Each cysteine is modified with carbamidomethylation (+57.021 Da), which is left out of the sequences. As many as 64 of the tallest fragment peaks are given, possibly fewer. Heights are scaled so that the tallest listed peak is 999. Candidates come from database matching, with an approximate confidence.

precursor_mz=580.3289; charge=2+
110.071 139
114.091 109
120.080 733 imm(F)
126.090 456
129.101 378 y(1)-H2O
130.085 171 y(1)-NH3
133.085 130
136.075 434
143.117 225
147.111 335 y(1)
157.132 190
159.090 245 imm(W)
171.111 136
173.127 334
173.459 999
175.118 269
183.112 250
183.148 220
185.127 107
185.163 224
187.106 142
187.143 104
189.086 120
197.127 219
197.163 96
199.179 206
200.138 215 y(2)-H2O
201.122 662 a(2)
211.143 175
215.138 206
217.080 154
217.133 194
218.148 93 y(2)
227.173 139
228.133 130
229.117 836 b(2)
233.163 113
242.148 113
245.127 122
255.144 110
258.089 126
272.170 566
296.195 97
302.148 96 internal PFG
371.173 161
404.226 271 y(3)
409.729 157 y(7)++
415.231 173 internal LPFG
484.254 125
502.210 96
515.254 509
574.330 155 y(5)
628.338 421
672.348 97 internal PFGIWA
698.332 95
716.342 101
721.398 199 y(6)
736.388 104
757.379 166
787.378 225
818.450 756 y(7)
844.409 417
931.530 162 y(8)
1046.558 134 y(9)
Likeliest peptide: IDLPFGIWAK (0.99)
Modified residues: none
Calculated monoisotopic mass: 1158.6437 Da
Intensity explained: 38%
Bond coverage: 8 of 9

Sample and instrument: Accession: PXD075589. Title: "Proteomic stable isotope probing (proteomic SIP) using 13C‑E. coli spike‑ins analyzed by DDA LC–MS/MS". Benchmarking of proteomic stable isotope probing: peptides from E. coli grown with defined 13C enrichment (2%, 5%, 50%) were spiked into mouse fecal microbiome peptides at 10:1 or 100:1 ratios, in triplicate. The aim was to assess detection and atom% quantification of labeled peptides in a complex community background. The sample: organism: mouse gut microbiome with Escherichia coli spike-in; material: feces peptides spiked with E. coli peptides; treatment: 13C-labeled E. coli peptide spike-in; dose: 50 atom% 13C. The protein sample was treated with trypsin for digestion. Tandem mass spectra were obtained on Orbitrap Fusion by means of HCD fragmentation.